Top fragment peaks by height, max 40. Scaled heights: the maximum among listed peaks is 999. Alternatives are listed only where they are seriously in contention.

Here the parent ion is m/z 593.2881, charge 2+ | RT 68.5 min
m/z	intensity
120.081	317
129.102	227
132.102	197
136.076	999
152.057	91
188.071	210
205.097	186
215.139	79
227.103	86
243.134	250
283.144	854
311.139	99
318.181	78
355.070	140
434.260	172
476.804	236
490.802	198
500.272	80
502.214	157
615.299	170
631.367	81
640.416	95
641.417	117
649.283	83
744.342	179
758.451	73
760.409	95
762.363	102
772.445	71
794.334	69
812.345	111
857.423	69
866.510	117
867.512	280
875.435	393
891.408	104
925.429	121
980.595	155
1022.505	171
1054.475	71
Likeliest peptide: YFDEKELEL [secure]
PTMs: none | Molecular formula: C55H80N10O19 | Calculated monoisotopic mass: 1184.5601 Da | Precursor mass error: +1.3 ppm | Cleavages seen: 7 of 8 | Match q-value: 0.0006 | Protein match: NEDD4-like E3 ubiquitin-protein ligase WWP2 (WWP2, O00308) | Location: 739-747 | Organism: Homo sapiens | Neutral mass: 1184.562 Da | Stretches of unproven order: K5-E6
Peaks accounted for: 120.081 [F immonium], 132.102 [y1], 136.076 [Y immonium], 243.134 [y2-H2O], 283.144 [a2], 311.139 [b2], 500.272 [int(EKEL)], 502.214 [int(DEKE)], 631.367 [y5], 760.409 [y6], 794.334 [b6-H2O], 812.345 [b6], 857.423 [y7-H2O], 875.435 [y7], 925.429 [b7], 1022.505 [y8], 1054.475 [b8]

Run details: The sample was sourced from Homo sapiens. Experimental condition: extract: HLA-I bound peptides (immunoprecipitation). The experiment did not involve protease digestion of the sample. Tandem mass spectra were obtained on Orbitrap Fusion Lumos by means of HCD fragmentation.